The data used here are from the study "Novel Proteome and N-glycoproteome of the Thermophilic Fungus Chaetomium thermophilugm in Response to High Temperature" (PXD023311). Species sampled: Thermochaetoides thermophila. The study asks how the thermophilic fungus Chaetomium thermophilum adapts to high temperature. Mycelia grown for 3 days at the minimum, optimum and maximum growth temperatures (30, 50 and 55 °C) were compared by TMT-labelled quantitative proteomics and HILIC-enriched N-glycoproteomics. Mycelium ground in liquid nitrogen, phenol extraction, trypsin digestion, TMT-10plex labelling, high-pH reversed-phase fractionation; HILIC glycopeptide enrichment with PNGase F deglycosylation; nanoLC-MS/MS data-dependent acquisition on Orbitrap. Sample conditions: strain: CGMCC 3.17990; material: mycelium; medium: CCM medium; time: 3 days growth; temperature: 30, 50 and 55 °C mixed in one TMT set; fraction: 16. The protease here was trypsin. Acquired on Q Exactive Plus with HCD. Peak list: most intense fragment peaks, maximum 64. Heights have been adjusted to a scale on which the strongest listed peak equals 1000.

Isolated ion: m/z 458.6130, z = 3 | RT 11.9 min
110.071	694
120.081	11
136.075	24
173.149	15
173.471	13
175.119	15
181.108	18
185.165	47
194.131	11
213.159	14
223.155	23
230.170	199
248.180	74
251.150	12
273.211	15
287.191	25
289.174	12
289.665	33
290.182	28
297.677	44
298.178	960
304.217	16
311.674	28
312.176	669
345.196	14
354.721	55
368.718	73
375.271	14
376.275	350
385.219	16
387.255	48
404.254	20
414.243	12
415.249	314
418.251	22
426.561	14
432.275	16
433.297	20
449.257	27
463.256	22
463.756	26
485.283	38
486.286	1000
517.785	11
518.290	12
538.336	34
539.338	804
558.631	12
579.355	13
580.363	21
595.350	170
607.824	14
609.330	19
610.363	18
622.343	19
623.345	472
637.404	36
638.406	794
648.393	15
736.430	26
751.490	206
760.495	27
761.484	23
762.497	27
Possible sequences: {"[TMT6plex]-GQAHIVYK[TMT6plex]": "99%"}
Modified residues: a TMT 6/10/11-plex tag on the N-terminus and a TMT 6/10/11-plex tag on K8
Calculated mass: 1372.8233 Da
Error: -4.4 ppm
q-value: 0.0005
Species: Chaetomium thermophilum
Stretches of unproven order: none
Peak assignments: 486.286: b3; 539.338: y2; 638.406: y3; 110.071: imm H; 312.176: b4 2+; 623.345: b4; 376.275: y1; 415.249: b2; 751.490: y4; 230.170: tag ion; 595.350: a4; 368.718: b5 2+; 387.255: a2; 185.165: IV-CO internal; 736.430: b5; 287.191: b1; 136.075: imm Y; 223.155: HI-CO internal; 418.251: b6 2+; 213.159: IV internal; 251.150: HI internal